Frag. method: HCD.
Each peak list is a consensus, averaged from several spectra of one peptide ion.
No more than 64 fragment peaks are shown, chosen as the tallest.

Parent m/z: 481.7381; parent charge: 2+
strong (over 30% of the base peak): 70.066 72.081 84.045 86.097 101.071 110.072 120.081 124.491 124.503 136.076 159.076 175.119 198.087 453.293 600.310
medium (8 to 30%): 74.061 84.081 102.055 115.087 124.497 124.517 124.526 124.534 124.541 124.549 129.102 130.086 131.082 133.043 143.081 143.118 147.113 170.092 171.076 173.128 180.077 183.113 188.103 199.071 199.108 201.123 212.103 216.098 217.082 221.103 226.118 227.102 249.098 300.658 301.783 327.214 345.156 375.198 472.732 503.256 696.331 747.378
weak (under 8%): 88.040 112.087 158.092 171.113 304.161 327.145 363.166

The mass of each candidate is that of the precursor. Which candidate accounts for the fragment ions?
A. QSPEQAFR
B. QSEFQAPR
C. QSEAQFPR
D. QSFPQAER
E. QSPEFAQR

Answer: D
Matching the b and y ions to the spectrum gives 3 for A, 3 for B, 3 for C, 9 for D and 3 for E.

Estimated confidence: secure
Annotation:
y1 +R	175.119
y2 +E	304.161
y3 +A	375.198
y4 +Q	503.256
y5 +P	600.310
y5^2	300.658
y6 +F	747.378
b2 +QS	216.098
b3 +F	363.166
y1-17	158.092
b2-18	198.087
b2-17	199.071
b3-18	345.156
a1	101.071
a2	188.103
precursor-18^2	472.732
imm(P)	70.066
imm(E-18)	84.045
imm(E)	102.055
imm(R-17)	112.087
imm(F)	120.081